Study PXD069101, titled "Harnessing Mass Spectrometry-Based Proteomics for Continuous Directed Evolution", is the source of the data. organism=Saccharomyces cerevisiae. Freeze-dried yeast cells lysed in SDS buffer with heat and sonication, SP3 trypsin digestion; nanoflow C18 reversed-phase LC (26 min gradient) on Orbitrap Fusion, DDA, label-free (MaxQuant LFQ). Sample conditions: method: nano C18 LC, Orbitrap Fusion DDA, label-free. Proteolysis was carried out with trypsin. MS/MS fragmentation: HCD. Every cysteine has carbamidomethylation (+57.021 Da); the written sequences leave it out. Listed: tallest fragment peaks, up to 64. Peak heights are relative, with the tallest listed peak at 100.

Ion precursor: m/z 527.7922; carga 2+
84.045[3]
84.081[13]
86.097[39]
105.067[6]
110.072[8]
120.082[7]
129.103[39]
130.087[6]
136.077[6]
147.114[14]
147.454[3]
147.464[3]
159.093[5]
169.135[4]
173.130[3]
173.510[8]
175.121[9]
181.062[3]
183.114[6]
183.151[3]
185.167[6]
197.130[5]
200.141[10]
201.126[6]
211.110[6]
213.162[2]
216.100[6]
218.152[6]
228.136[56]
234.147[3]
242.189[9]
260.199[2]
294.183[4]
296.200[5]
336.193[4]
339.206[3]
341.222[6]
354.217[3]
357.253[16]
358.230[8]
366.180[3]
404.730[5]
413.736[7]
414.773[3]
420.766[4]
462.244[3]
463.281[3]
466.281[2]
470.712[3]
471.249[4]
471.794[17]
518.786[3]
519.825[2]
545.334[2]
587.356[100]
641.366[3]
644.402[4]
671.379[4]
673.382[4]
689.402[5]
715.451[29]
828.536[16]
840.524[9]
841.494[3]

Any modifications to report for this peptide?
No.

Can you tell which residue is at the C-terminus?
Residue: lysine (K).

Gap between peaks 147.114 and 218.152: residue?
Observed difference: 71.038. Matching residue: alanine (A). Residue mass: 71.037.

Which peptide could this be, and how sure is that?
IDHTIAWAK
Estimated confidence: 0.99

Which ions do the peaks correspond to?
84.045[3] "unassigned"
84.081[13] "imm(K-NH3)"
86.097[39] "imm(L/I)"
105.067[6] "unassigned"
110.072[8] "imm(H)"
120.082[7] "unassigned"
129.103[39] "y(1)-H2O"
130.087[6] "y(1)-NH3"
136.077[6] "unassigned"
147.114[14] "y(1)"
147.454[3] "unassigned"
147.464[3] "unassigned"
159.093[5] "imm(W)"
169.135[4] "unassigned"
173.130[3] "unassigned"
173.510[8] "unassigned"
175.121[9] "unassigned"
181.062[3] "unassigned"
183.114[6] "unassigned"
183.151[3] "unassigned"
185.167[6] "unassigned"
197.130[5] "unassigned"
200.141[10] "y(2)-H2O"
201.126[6] "a(2)"
211.110[6] "b(2)-H2O"
213.162[2] "unassigned"
216.100[6] "unassigned"
218.152[6] "y(2)"
228.136[56] "unassigned"
234.147[3] "unassigned"
242.189[9] "unassigned"
260.199[2] "unassigned"
294.183[4] "unassigned"
296.200[5] "unassigned"
336.193[4] "unassigned"
339.206[3] "unassigned"
341.222[6] "unassigned"
354.217[3] "unassigned"
357.253[16] "unassigned"
358.230[8] "unassigned"
366.180[3] "b(3)"
404.730[5] "y(7)-H2O^2"
413.736[7] "y(7)^2"
414.773[3] "unassigned"
420.766[4] "unassigned"
462.244[3] "y(8)-H2O^2"
463.281[3] "unassigned"
466.281[2] "unassigned"
470.712[3] "unassigned"
471.249[4] "y(8)^2"
471.794[17] "unassigned"
518.786[3] "precursor-H2O^2"
519.825[2] "unassigned"
545.334[2] "unassigned"
587.356[100] "unassigned"
641.366[3] "unassigned"
644.402[4] "unassigned"
671.379[4] "unassigned"
673.382[4] "unassigned"
689.402[5] "y(6)"
715.451[29] "unassigned"
828.536[16] "unassigned"
840.524[9] "unassigned"
841.494[3] "unassigned"

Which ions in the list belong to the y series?
y1, y2, y6, y7 and y8.

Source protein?
Ubiquitin-activating enzyme E1 1 (UBA1, P22515), residues 609 to 617.